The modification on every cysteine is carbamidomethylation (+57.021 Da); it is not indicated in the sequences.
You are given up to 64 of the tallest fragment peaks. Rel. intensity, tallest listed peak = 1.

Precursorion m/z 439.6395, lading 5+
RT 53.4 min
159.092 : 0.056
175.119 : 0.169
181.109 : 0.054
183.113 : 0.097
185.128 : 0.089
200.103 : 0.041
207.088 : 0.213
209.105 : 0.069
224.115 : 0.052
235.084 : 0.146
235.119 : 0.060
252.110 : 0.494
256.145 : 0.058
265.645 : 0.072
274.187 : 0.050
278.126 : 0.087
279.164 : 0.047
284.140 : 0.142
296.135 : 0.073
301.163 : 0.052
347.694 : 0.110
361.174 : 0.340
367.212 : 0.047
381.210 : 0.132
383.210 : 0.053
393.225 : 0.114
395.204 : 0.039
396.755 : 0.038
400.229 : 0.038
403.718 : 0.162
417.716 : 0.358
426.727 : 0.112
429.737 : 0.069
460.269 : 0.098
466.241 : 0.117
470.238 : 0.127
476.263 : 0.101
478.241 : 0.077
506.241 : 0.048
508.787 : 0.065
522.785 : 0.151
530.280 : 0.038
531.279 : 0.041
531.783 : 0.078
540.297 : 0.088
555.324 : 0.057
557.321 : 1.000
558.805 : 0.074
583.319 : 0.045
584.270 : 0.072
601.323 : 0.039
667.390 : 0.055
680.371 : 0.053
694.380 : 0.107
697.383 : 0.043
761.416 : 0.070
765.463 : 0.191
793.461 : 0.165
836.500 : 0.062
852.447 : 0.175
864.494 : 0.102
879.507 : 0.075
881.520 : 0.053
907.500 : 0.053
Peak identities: 159.092 imm(W); 175.119 y1; 181.109 int. AH-CO; 185.128 int. LA; 200.103 int. AQ; 209.105 int. AH; 224.115 a2; 235.084 b2-NH3; 235.119 int. HP; 252.110 b2; 256.145 int. PW-CO; 274.187 y2; 278.126 int. SAH-H2O; 279.164 y4^2; 284.140 int. PW; 296.135 int. SAH; 347.694 y5^2; 361.174 b6^2; 383.210 y6^2; 395.204 int. VSAH; 417.716 b7^2; 426.727 y7^2; 460.269 y3; 466.241 b8^2; 470.238 int. PSER; 476.263 y8^2; 522.785 b9^2; 531.783 y9-NH3^2; 540.297 y9^2; 557.321 y4; 583.319 int. PSERL; 680.371 int. PSERLP; 694.380 y5; 852.447 y7
ID: HNPSERLPLAQVSAHPWVR (prob. 99%)
Formula: C98H152N32O26; Error: +2.5 ppm; Share of listed intensity explained: 67%; Bond coverage: 14 of 18; Protein's organism: Homo sapiens

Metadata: Material from Homo sapiens was analysed. The study compares the global phosphoproteomes of two patient-matched colon cancer cell lines, SW480 (primary tumour) and SW620 (lymph node metastasis), to find constitutive signalling changes linked to metastasis. Three replicate samples (A, B, C) were fractionated and enriched for phosphopeptides by IMAC or TiO2, with non-enriched peptide runs also acquired. Sample conditions: material: cultured colon cancer cells; method: Q Exactive LC-MS/MS. The protease used was trypsin. MS2 fragmentation method: HCD.